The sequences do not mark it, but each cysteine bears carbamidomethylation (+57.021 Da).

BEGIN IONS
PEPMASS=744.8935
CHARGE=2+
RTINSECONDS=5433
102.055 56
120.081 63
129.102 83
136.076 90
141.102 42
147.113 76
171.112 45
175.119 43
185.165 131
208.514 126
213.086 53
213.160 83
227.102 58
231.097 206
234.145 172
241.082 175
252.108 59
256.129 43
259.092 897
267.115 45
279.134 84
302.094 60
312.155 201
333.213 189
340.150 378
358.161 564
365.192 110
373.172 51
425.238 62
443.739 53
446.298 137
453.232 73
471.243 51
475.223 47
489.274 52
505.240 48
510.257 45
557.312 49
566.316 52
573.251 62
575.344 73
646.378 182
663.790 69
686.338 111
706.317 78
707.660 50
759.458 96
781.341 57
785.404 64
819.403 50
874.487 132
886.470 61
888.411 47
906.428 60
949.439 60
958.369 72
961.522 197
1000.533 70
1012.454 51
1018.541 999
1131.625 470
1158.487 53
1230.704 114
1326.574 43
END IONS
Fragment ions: 147.113 y1 | 234.145 y2 | 333.213 y3 | 446.298 y4 | 575.344 y5 | 646.378 y6 | 759.458 y7 | 874.487 y8 | 961.522 y9 | 1018.541 y10 | 1131.625 y11 | 566.316 y11++ | 1230.704 y12 | 259.092 b2 | 358.161 b3 | 471.243 b4 | 129.102 y1-H2O | 1000.533 y10-H2O | 557.312 y11-H2O++ | 241.082 b2-H2O | 340.150 b3-H2O | 453.232 b4-H2O | 510.257 b5-H2O | 102.055 a1 | 231.097 a2 | 171.112 internal-LG | 185.165 internal-VL-CO | 213.160 internal-VL | 373.172 internal-LGSD
Top hit: EEVLGSDIAEIVSK
Assignment confidence: 0.99
Mods: none
Monoisotopic mass: 1487.7719 Da
Precursor error: +0.4 ppm
Matched intensity: 72%
Bond coverage: 12 of 13
Order not fixed by the main ion series: none

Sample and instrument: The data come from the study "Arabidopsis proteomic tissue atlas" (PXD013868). Organism: Arabidopsis thaliana. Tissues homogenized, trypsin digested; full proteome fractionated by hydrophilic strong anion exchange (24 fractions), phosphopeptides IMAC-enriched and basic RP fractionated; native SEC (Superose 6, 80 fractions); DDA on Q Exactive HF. The sample: strain: Columbia-0; genotype: wild type. Proteolysis: trypsin. Acquisition details: instrument Q Exactive HF, fragmentation HCD.